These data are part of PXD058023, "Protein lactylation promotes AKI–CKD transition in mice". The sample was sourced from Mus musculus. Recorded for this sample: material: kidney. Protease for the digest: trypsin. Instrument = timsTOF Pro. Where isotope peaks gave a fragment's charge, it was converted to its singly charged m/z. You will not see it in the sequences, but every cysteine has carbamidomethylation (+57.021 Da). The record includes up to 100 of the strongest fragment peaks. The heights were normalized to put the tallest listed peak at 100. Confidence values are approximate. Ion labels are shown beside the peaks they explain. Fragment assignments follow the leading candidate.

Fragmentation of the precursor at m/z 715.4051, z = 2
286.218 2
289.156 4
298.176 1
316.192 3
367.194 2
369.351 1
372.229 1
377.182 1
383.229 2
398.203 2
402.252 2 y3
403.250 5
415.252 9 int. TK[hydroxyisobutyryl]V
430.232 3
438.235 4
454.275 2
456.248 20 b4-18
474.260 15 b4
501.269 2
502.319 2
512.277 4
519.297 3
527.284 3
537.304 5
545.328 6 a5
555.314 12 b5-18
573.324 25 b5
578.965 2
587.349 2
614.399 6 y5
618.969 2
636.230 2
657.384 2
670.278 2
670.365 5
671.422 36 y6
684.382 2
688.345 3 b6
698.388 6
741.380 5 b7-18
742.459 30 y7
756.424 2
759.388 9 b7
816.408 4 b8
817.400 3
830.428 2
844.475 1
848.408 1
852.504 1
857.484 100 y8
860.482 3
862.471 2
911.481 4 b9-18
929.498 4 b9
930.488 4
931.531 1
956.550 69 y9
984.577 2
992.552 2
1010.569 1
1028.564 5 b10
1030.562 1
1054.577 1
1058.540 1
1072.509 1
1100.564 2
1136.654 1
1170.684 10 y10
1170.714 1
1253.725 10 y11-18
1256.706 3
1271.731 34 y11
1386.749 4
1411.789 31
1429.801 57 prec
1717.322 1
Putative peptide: GTTK[hydroxyisobutyryl]VDAGLVLNR (confidence 0.90)
Monoisotopic mass: 1428.7936 Da
Precursor error: +1.4 ppm
Cleavages seen: 9 of 12
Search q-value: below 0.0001
Measured neutral mass: 1428.796 Da